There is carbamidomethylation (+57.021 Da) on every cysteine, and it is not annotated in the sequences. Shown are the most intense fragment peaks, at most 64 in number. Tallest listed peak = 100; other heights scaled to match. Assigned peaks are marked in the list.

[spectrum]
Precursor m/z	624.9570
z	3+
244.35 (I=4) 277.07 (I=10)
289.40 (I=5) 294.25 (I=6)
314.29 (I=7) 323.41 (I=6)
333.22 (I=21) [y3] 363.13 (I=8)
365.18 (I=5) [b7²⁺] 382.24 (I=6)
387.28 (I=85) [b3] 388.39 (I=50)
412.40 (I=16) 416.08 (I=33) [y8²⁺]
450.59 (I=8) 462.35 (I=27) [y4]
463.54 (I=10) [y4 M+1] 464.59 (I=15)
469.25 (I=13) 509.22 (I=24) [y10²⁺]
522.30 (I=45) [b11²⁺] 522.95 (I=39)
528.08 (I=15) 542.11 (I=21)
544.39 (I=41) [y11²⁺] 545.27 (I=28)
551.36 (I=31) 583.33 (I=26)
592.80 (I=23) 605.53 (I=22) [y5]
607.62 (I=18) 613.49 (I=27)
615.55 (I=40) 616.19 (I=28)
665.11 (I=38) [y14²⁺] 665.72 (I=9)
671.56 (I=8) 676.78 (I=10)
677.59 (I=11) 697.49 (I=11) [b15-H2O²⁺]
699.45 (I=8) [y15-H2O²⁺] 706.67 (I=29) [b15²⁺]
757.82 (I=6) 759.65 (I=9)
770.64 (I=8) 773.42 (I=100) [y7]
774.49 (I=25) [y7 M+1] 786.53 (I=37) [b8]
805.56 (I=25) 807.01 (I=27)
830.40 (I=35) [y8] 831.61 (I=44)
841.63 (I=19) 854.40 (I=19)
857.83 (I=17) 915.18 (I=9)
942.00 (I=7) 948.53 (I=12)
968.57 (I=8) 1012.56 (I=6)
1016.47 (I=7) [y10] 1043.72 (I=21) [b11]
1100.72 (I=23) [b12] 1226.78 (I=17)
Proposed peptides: {"KEEASSPGAGEGPAE[+14.0157]EGTR": 0.80, "KEEASSPGAGEGPAEE[+14.0157]GTR": 0.05}
Organism: Homo sapiens

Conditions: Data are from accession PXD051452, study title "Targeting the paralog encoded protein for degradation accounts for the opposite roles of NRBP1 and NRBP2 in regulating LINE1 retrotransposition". Taxonomy: Homo sapiens. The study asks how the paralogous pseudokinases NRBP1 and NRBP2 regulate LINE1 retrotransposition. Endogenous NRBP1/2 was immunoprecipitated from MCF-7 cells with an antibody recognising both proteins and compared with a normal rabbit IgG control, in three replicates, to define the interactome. Sample details: strain: MCF-7; material: cells; extract: immunoprecipitate, in-gel trypsin digest. Protein cleavage by trypsin. The fragment scans are low resolution (about ±0.5 m/z).